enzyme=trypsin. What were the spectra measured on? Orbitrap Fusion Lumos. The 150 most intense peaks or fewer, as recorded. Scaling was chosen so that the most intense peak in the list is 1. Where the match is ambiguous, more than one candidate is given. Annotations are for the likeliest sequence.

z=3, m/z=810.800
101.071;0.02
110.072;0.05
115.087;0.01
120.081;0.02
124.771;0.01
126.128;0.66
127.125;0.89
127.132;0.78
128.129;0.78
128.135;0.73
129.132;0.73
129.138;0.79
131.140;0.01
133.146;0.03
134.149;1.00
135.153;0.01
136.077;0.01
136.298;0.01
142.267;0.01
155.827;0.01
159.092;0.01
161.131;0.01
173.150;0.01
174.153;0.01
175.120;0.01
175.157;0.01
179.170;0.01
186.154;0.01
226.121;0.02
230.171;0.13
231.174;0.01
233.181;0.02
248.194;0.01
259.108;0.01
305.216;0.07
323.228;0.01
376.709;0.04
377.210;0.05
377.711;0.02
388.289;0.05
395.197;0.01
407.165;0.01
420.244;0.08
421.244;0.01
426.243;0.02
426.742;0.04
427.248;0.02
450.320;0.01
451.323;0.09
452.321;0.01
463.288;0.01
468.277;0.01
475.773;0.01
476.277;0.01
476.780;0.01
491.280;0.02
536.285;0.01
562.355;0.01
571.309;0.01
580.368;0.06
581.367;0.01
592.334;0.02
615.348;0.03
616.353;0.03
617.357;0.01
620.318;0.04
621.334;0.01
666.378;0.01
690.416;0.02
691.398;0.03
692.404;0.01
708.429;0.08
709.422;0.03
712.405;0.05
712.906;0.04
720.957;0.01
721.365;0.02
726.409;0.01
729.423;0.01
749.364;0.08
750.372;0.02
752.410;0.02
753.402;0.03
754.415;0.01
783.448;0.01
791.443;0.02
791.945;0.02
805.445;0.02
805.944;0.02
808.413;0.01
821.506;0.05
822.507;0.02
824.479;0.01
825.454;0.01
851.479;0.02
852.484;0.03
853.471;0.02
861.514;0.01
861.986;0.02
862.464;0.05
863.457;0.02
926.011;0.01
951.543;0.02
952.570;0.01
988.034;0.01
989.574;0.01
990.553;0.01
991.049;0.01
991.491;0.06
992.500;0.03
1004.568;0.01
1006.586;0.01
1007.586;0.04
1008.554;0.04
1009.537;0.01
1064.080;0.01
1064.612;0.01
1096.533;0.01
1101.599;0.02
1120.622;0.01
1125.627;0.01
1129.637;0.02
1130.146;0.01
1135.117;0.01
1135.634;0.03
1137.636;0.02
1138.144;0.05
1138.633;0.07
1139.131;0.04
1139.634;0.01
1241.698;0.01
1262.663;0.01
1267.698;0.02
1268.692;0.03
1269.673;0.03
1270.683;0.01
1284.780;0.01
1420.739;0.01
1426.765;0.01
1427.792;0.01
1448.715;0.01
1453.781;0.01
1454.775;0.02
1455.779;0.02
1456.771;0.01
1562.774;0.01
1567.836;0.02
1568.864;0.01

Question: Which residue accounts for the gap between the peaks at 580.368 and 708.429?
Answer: Difference 128.061, in line with glutamine (Q) (residue mass 128.059).

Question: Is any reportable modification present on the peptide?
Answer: Yes. Modification list: a TMTpro tag on the N-terminus, a TMTpro tag on K7 and a TMTpro tag on K12.

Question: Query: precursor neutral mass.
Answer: 2429.378 Da [(m/z − 1.00728) × 3].

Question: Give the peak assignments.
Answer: 451.323 -> y1 +K[TMTpro], 580.368 -> y2 +E, 708.429 -> y3 +Q, 821.506 -> y4 +I, 1007.586 -> y5 +W, 420.244 -> b1 +[TMTpro]-D, 491.280 -> b2 +A, 620.318 -> b3 +E, 749.364 -> b4 +E, 862.464 -> b5 +L, 991.491 -> b6 +E, 712.405 -> b7 2+ +K[TMTpro], 805.445 -> b8 2+ +W, 861.986 -> b9 2+ +I, 926.011 -> b10 2+ +Q, 562.355 -> y2-H2O, 690.416 -> y3-H2O, 691.398 -> y3-NH3, 989.574 -> y5-H2O, 990.553 -> y5-NH3, 853.471 -> b9-NH3 2+, 463.288 -> a2, 592.334 -> a3, 101.071 -> immonium Q, 159.092 -> immonium W, 305.216 -> intact tag, 126.128 -> tag reporter, 127.125 -> tag reporter, 127.132 -> tag reporter, 128.129 -> tag reporter, 128.135 -> tag reporter, 129.132 -> tag reporter, 129.138 -> tag reporter, 131.140 -> tag reporter, 133.146 -> tag reporter, 134.149 -> tag reporter, 135.153 -> tag reporter, 421.244 -> b1 13C, 581.367 -> y2 13C, 692.404 -> y3-NH3 13C, 712.906 -> b7 2+ 13C, 750.372 -> b4 13C, 805.944 -> b8 2+ 13C, 822.507 -> y4 13C, 992.500 -> b6 13C

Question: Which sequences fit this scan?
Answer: [TMTpro]-DAEELEK[TMTpro]WIQEK[TMTpro]
Probability correct: 99%
Alternatives: nothing close